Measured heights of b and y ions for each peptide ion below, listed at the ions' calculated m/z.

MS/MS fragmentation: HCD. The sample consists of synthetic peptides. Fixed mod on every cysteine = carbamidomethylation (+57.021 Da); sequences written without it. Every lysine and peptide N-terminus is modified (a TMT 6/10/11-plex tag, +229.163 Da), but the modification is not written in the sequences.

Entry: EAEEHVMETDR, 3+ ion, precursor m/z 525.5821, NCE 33
<pre>
175.119   16 "y1"
359.213   2 "b1"
391.194   8 "y3"
413.201   100 "b5++"
430.250   3 "b2"
444.206   11 "y7++"
462.735   19 "b6++"
508.727   4 "y8++"
520.236   15 "y4"
528.255   4 "b7++"
559.292   15 "b3"
592.776   3 "b8++"
651.277   47 "y5"
688.335   37 "b4"
700.814   3 "b10++"
750.345   21 "y6"
825.394   5 "b5"
887.404   1 "y7"
</pre>

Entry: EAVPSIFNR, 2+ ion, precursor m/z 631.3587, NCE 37
<pre>
175.119   31 "y1"
289.162   6 "y2"
359.213   35 "b1"
367.203   1 "y6++"
430.250   67 "b2"
436.230   6 "y3"
529.318   100 "b3"
549.314   4 "y4"
626.371   3 "b4"
636.346   5 "y5"
713.403   51 "b5"
733.399   71 "y6"
826.487   28 "b6"
832.468   15 "y7"
903.505   41 "y8"
973.556   7 "b7"
</pre>

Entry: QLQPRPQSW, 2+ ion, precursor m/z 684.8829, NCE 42
<pre>
205.097   10 "y1"
292.129   7 "y2"
358.229   75 "b1"
420.188   2 "y3"
426.766   12 "b5++"
471.313   62 "b2"
517.241   35 "y4"
539.322   4 "b7++"
582.838   3 "b8++"
599.371   100 "b3"
673.342   4 "y5"
696.424   8 "b4"
770.394   35 "y6"
898.453   12 "y7"
949.578   1 "b6"
1011.537   28 "y8"
</pre>

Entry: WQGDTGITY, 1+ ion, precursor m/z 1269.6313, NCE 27
<pre>
416.250   21 "b1"
544.308   34 "b2"
601.330   10 "b3"
716.357   94 "b4"
817.404   29 "b5"
854.389   9 "y8"
874.426   38 "b6"
987.510   100 "b7"
1088.557   50 "b8"
</pre>

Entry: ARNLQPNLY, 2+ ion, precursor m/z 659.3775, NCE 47
<pre>
182.081   24 "y1"
295.165   8 "y2"
301.207   35 "b1"
342.721   32 "b4++"
406.751   100 "b5++"
455.277   32 "b6++"
457.308   35 "b2"
506.261   5 "y4"
512.298   46 "b7++"
571.351   46 "b3"
684.435   70 "b4"
812.494   46 "b5"
1023.590   19 "b7"
</pre>

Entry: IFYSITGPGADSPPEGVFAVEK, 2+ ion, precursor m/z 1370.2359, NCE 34
<pre>
343.254   57 "b1"
376.276   60 "y1"
490.323   43 "b2"
505.318   43 "y2"
604.387   17 "y3"
653.386   63 "b3"
675.424   30 "y4"
740.418   73 "b4"
822.492   47 "y5"
853.502   70 "b5"
893.465   13 "y16++"
954.550   87 "b6"
978.582   33 "y7"
1011.571   73 "b7"
1204.677   20 "y9"
1236.683   23 "b10"
1301.730   100 "y10"
1351.710   63 "b11"
1388.762   80 "y11"
1438.742   33 "b12"
1728.901   20 "y15"
1785.922   17 "y16"
</pre>

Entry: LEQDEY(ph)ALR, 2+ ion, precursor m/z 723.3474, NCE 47
<pre>
175.119   100 "y1"
288.203   12 "y2"
343.254   34 "b1"
359.240   10 "y3"
472.297   37 "b2"
600.355   14 "b3"
602.270   11 "y4"
715.382   54 "b4"
731.312   18 "y5"
844.425   33 "b5"
846.339   3 "y6"
1087.455   6 "b6"
</pre>

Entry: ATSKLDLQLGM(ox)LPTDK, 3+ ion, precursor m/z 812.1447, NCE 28
<pre>
376.276   29 "y1"
537.832   100 "b6++"
658.403   43 "b8++"
689.403   86 "y4"
714.945   57 "b9++"
743.456   14 "b10++"
816.973   43 "b11++"
873.515   57 "b12++"
</pre>